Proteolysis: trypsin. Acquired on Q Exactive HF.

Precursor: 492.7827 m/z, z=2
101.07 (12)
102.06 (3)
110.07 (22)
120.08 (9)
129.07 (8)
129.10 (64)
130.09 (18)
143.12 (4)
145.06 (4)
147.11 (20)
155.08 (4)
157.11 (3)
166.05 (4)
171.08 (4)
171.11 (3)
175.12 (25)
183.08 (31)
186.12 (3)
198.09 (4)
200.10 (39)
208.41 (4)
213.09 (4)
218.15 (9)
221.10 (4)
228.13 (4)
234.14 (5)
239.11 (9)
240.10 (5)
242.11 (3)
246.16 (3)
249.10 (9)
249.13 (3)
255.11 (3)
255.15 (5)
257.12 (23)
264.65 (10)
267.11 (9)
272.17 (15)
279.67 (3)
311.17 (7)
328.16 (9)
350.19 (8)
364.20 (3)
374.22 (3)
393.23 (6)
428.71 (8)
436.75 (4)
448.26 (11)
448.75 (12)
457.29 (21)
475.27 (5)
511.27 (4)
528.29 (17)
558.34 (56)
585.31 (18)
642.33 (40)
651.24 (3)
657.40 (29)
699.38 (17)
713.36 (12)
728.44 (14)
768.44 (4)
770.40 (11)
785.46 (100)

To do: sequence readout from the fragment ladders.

Charge 2+ and m/z 492.7827 put the neutral mass of the precursor at 983.551 Da.

The y series goes from the C-terminus, and its starting value is water plus a proton (19.018):
y1 175.12: +156.10 = R
y2 272.17: +97.05 = P
y4 457.29: +185.12 = a gap consistent with G + K
y5 558.34: +101.05 = T
y6 657.40: +99.06 = V
y7 728.44: +71.04 = A
y8 785.46: +57.02 = G
What is left from the last y ion to MH+: 199.10 = a gap consistent with A + Q

From the N-terminus, the b series, with one proton (1.007) as its origin:
b2 200.10: +199.09 = a gap consistent with A + Q
b3 257.12: +57.02 = G
b4 328.16: +71.04 = A

Reading, N- to C-terminus: <199.09>GAVT<185.12>PR (unresolved stretches are given as masses).

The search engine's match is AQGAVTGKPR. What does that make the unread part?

199.09: AQ, 199.096 by calculation
185.12: GK, 185.116 by calculation
Its calculated mass is 983.551 Da, and the precursor gives 983.551.

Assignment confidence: very strong
Peak annotations: 101.07 imm(Q), 129.07 int. GA, 143.12 int. AV-CO, 157.11 y1-H2O, 171.11 int. AV, 175.12 y1, 183.08 b2-NH3, 186.12 int. GK, 200.10 b2, 228.13 int. GAV, 239.11 b3-H2O, 240.10 b3-NH3, 255.15 y2-NH3, 257.12 b3, 272.17 y2, 279.67 y5^2+, 328.16 b4, 393.23 y8^2+, 448.26 y9-H2O^2+, 448.75 y9-NH3^2+, 457.29 y4, 558.34 y5, 657.40 y6, 728.44 y7, 768.44 y8-NH3, 785.46 y8